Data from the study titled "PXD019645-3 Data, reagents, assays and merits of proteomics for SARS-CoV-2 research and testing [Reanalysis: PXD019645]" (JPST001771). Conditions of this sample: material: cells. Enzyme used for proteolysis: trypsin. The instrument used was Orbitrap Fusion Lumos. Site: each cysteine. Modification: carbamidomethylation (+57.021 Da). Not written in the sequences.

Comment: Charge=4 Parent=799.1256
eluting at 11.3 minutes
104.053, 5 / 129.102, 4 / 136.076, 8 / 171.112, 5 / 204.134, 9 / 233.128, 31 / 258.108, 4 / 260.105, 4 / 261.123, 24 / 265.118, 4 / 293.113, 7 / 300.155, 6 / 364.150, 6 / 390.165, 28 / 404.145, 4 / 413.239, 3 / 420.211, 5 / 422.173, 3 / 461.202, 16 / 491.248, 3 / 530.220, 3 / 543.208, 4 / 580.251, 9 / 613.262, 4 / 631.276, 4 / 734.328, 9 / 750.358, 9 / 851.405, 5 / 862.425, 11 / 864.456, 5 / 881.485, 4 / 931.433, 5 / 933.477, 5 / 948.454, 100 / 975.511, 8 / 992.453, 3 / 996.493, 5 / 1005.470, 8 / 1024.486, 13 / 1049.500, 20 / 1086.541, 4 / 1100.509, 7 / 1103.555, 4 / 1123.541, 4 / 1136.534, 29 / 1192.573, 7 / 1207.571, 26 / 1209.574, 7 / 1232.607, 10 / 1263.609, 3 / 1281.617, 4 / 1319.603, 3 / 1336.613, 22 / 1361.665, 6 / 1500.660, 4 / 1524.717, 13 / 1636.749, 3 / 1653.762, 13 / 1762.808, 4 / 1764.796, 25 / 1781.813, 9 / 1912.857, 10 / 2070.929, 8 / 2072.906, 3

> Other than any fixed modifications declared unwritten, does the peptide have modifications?
None.

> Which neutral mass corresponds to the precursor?
Using (m/z − 1.00728) × 4, the mass is 3192.473 Da.

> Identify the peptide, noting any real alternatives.
1. LGELIHNSCVSAMQEYEEQLKENASEGK (99%)

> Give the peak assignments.
204.13 y2+
420.21 y4+
491.25 y5+
734.33 y7+
862.43 y8+
975.51 y9+
1103.56 y10+
1232.61 y11+
1361.67 y12+
1524.72 y13+
1653.76 y14+
1781.81 y15+
1912.86 y16+
992.45 y17++
2070.93 y18+
171.11 b2+
300.16 b3+
413.24 b4+
864.46 b8+
1024.49 b9+
1281.62 b12+
129.10 y1-H2O+
1086.54 y10-NH3+
1636.75 y14-NH3+
1764.80 y15-NH3+
1192.57 b11-H2O+
1263.61 b12-H2O+
2072.91 b18-H2O+
996.49 a9+
104.05 immonium M
136.08 immonium Y

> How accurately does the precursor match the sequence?
From the calculated m/z, 799.1249, an error of +0.9 ppm follows.